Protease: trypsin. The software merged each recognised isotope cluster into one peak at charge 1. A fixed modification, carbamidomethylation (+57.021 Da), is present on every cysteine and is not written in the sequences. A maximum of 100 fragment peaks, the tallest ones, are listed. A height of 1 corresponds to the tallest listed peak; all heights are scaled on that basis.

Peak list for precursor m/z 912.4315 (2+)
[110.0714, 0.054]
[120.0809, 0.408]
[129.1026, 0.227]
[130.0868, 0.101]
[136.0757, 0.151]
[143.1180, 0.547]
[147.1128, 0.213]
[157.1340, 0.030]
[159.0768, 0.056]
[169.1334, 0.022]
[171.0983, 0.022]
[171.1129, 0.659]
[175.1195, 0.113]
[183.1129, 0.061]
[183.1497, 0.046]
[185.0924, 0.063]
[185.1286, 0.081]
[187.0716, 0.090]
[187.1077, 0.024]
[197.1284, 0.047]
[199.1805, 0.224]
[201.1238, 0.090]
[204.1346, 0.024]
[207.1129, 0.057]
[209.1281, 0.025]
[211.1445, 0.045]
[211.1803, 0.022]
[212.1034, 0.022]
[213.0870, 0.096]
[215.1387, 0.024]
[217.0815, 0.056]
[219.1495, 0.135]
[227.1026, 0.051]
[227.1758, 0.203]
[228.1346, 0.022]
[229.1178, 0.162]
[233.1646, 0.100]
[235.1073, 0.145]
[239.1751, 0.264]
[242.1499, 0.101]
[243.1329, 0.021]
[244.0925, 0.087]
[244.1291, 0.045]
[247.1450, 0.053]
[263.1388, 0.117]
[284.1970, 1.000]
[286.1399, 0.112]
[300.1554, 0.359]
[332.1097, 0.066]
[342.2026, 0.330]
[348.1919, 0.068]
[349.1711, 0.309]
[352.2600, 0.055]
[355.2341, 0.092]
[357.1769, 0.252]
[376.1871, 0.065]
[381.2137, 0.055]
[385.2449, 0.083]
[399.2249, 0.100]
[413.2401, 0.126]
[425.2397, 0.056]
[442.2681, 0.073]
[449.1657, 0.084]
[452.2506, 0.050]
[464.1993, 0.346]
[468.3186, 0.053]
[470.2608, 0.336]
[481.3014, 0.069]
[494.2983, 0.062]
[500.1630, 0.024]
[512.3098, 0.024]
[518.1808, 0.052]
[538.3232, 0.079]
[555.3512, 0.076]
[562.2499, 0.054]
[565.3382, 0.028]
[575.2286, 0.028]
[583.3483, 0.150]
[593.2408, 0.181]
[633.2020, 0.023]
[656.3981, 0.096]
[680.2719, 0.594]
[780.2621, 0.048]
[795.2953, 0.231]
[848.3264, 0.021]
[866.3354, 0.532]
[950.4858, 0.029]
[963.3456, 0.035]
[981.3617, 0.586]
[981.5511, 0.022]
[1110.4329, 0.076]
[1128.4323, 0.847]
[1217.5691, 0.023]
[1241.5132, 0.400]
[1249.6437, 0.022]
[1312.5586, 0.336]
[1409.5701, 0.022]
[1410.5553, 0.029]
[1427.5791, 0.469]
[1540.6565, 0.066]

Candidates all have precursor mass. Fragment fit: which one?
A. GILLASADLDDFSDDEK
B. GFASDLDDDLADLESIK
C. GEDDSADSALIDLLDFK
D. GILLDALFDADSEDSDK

D, GILLDALFDADSEDSDK.

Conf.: 0.99
Annotation:
147.1128,y1
349.1711,y3
464.1993,y4
593.2408,y5
680.2719,y6
795.2953,y7
866.3354,y8
981.3617,y9
1128.4323,y10
1241.5132,y11
1312.5586,y12
1427.5791,y13
1540.6565,y14
171.1129,b2
284.1970,b3
512.3098,b5
583.3483,b6
129.1026,y1-H2O
130.0868,y1-NH3
244.1291,y2-H2O
575.2286,y5-H2O
848.3264,y8-H2O
963.3456,y9-H2O
1110.4329,y10-H2O
1409.5701,y13-H2O
1410.5553,y13-NH3
494.2983,b5-H2O
565.3382,b6-H2O
143.1180,a2
555.3512,a6
157.1340,AL-CO internal
159.0768,DA-CO internal
185.1286,AL internal
187.0716,DA internal
199.1805,IL-CO internal
201.1238,LD-CO internal
217.0815,SE internal
227.1758,IL internal
229.1178,LD internal
300.1554,LDA internal
332.1097,DSE internal
342.2026,LLD internal
376.1871,LFD internal
413.2401,LLDA internal
449.1657,FDAD internal
120.0809,Imm-F